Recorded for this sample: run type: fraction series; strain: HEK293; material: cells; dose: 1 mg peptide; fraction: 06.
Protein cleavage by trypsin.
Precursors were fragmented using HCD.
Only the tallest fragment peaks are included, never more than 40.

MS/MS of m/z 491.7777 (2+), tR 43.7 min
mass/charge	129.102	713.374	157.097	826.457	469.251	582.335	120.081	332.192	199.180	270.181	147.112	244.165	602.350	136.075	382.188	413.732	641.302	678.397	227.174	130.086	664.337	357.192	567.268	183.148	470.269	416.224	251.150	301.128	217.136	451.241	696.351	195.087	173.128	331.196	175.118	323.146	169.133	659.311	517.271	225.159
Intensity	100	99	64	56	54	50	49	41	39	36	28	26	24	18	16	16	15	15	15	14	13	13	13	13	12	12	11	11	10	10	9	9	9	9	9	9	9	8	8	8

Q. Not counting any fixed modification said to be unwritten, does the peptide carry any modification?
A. Yes, the following: carbamylation on the N-terminus.

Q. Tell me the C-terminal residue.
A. Lysine (K).

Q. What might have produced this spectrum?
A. (+43.01)-LLMLHGQK [confident, 99%]

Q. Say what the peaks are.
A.
a1	129.102
y1-NH3	130.086
y1	147.112
b1	157.097
internal-HG	195.087
internal-LH	251.150
b2	270.181
internal-HGQ	323.146
y3	332.192
y6(2+)	357.192
internal-MLH	382.188
y7(2+)	413.732
y4-H2O	451.241
y4	469.251
y5	582.335
y6-NH3	696.351
y6	713.374
y7	826.457